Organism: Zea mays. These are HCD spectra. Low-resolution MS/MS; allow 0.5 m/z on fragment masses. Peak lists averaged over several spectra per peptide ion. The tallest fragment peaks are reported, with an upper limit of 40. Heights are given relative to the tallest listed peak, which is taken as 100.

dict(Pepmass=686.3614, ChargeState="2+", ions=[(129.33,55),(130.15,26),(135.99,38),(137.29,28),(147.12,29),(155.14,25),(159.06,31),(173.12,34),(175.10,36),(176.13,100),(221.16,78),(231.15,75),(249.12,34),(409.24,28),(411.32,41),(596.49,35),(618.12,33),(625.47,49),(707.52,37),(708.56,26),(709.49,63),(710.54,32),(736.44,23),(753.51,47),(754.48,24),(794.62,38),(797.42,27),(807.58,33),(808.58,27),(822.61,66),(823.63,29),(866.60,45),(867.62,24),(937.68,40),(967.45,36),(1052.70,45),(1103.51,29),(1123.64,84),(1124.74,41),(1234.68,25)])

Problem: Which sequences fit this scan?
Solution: FTADALQTLTYK (confidence 99%)

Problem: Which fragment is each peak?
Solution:
y1 147.12
y3 411.32
y5 625.47
y6 753.51
y7 866.60
y8 937.68
y9 1052.70
y10 1123.64
b2 249.12
y6-NH3 736.44
b2-H2O 231.15
a2 221.16
immonium Y 135.99
y6 13C 754.48
y7 13C 867.62
y10 13C 1124.74

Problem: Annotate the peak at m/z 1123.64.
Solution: The peak at m/z 1123.64 comes from y10, that is, the last 10 residues (ADALQTLTYK), charge 1+.

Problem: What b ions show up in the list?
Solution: b2.

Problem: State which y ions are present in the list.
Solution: y1, y3, y5, y6, y7, y8, y9 and y10.